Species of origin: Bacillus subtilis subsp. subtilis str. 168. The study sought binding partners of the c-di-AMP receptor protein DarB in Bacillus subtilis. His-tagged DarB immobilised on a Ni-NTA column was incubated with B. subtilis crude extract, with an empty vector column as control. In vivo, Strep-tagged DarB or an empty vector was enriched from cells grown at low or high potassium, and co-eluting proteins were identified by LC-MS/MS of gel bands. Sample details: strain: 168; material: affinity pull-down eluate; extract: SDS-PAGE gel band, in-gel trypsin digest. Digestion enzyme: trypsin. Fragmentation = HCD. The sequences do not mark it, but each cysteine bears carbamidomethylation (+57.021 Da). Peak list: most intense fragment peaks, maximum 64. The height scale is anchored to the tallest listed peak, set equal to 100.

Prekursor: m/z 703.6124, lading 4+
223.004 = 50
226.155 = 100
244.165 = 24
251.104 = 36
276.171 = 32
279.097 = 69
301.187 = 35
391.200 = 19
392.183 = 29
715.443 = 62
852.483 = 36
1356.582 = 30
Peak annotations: 244.17 -> y2 | 301.19 -> y3 | 715.44 -> y7 | 852.48 -> y8 | 276.17 -> b2 | 391.20 -> b3 | 226.16 -> y2-H2O | 392.18 -> int. DYI
Interpretation: FKDYIAM[Oxidation]PKPNM[Oxidation]YQSLHTTVIGPK 90%
Molecular formula: C128H199N31O36S2
Calculated mass: 2810.4135 Da
Precursor mass error: +2.5 ppm
Bond coverage: 6 of 23
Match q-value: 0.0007
Precursor neutral mass: 2810.420 Da
Residues whose order the peaks leave open: F1-K2, Y4-L16, T18-I21, P23-K24